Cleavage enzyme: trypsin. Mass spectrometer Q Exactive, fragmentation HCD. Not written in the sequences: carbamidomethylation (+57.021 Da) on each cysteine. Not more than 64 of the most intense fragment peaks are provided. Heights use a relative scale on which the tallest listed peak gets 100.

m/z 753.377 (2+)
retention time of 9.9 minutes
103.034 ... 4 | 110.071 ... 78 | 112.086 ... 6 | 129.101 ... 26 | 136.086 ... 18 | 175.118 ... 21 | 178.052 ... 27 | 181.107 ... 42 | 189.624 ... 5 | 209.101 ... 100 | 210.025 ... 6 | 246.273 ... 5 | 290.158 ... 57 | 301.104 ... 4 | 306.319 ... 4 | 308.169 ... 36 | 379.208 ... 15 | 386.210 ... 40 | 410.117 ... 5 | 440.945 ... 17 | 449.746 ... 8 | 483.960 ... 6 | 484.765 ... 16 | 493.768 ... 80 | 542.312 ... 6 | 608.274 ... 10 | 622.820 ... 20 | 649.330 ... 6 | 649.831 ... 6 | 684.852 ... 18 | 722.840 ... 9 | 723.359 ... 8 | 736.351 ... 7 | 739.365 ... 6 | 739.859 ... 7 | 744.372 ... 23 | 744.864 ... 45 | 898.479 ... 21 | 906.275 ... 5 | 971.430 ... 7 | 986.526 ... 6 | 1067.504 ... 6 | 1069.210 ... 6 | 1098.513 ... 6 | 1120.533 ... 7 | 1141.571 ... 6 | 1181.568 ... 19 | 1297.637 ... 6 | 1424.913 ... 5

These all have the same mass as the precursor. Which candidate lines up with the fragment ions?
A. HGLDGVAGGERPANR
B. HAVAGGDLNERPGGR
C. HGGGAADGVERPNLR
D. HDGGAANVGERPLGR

B - HAVAGGDLNERPGGR.

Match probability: 0.99
Interpreted peaks:
110.07	immonium H
112.09	immonium R-NH3
175.12	y1
181.11	a2
209.10	b2
290.16	b3-H2O
308.17	b3
379.21	b4
386.21	y4
449.75	y8(2+)
542.31	y5
608.27	b7
649.33	y13(2+)
649.83	y13(2+) M+1
684.85	y14(2+)
744.37	precursor-H2O(2+)
744.86	precursor-NH3(2+)
898.48	y8
1120.53	b11
1181.57	y12-NH3
1297.64	y13